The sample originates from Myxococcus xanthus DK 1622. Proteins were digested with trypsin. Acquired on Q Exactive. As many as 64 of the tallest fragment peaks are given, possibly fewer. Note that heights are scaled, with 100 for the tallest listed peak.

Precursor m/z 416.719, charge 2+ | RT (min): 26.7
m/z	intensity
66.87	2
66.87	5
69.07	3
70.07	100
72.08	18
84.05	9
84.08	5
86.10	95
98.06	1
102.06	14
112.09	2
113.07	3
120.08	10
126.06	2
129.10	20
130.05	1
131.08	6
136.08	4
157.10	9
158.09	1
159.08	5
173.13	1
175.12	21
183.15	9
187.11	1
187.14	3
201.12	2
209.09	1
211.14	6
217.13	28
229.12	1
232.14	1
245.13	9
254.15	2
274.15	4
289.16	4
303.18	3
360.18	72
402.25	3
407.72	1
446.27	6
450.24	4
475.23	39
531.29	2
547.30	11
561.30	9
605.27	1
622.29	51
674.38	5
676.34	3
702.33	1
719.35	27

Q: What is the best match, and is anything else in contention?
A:
1. GVEPFAGR (fairly confident)

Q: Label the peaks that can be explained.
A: 175.12 -> y1, 232.14 -> y2, 303.18 -> y3, 450.24 -> y4, 547.30 -> y5, 274.15 -> y5^2, 676.34 -> y6, 157.10 -> b2, 158.09 -> y1-NH3, 129.10 -> a2, 70.07 -> immonium P, 72.08 -> immonium V, 84.05 -> immonium E-H2O, 102.06 -> immonium E, 112.09 -> immonium R-NH3, 120.08 -> immonium F

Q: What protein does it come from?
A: Hydrolase, NUDIX family (MXAN_7192, Q1CWB8), residues 34 to 41.

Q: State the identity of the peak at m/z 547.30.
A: Peak m/z 547.30 -> y5: the last 5 residues (PFAGR), charge 1+.